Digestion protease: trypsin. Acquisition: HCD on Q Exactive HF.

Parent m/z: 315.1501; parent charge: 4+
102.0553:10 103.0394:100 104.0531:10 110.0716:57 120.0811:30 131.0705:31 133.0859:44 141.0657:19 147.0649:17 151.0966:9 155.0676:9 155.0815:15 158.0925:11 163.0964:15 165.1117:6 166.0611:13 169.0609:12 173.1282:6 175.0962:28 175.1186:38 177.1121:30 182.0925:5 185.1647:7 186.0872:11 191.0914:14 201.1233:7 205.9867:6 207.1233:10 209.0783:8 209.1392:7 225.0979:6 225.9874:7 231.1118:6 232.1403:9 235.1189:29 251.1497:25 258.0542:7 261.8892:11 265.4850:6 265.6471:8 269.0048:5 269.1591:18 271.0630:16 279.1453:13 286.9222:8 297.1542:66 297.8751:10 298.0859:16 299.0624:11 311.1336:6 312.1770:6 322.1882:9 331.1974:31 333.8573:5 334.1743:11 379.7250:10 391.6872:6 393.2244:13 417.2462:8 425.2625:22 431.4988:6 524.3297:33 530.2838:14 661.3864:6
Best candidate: QAEFDHHAFR
ID confidence: firm, 99%
Modified residues: none | Calculated mass: 1256.5687 Da | Precursor mass error: +2.1 ppm | Share of listed intensity explained: 21% | Cleavages seen: 6 of 9 | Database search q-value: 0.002 | Measured neutral mass: 1256.571 Da
Explained peaks: 175.1186 -> y1 | 322.1882 -> y2 | 393.2244 -> y3 | 530.2838 -> y4 | 265.6471 -> y4 2+ | 334.1743 -> y5 2+ | 391.6872 -> y6 2+ | 158.0925 -> y1-NH3 | 182.0925 -> b2-H2O | 311.1336 -> b3-H2O | 102.0553 -> imm(E) | 110.0716 -> imm(H) | 120.0811 -> imm(F)